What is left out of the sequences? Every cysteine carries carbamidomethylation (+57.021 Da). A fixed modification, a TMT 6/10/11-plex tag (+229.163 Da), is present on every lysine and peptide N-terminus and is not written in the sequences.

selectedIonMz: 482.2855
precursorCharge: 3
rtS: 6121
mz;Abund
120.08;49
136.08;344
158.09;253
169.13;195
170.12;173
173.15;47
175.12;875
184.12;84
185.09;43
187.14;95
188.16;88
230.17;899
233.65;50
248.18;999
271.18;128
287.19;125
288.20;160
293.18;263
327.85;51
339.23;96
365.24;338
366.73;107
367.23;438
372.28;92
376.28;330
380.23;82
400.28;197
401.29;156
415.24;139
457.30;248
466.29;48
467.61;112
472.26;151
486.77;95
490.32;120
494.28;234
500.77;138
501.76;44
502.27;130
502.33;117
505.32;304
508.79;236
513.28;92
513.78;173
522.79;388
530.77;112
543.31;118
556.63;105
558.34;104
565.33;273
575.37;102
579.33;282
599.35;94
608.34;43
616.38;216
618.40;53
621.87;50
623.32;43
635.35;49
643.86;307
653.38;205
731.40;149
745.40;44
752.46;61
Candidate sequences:
1. GLGTRDNTLIR	99%
PTMs: only the fixed ones; Chemical formula: C58[13C]4H110N19[15N]O19; Mass error: -1.0 ppm; Share of listed intensity explained: 41%; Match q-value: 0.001; Protein match: Annexin A6 (ANXA6, P08133); Organism: Homo sapiens; Residues the ladder does not order: none
Peak annotations:
- y1, 175.12
- y2, 288.20
- y3, 401.29
- y4, 502.33
- y5, 616.38
- y6, 731.40
- b1, 287.19
- b2, 400.28
- b3, 457.30
- b4, 558.34
- b6²⁺, 415.24
- b7²⁺, 472.26
- b8²⁺, 522.79
- b9²⁺, 579.33
- y1-NH3, 158.09
- y2-NH3, 271.18
- y5-NH3, 599.35
- b8-H2O²⁺, 513.78
- a2, 372.28
- tag ion, 230.17

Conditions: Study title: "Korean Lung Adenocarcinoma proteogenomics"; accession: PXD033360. Material from Homo sapiens was analysed. Sample details: material: lung tissue; clinical group: never-smoker lung adenocarcinoma without EGFR or ALK alteration; extract: tryptic peptides, high-pH reversed-phase fraction, global proteome; fraction: 20. Cleaved with trypsin. Instrument: Q Exactive, HCD.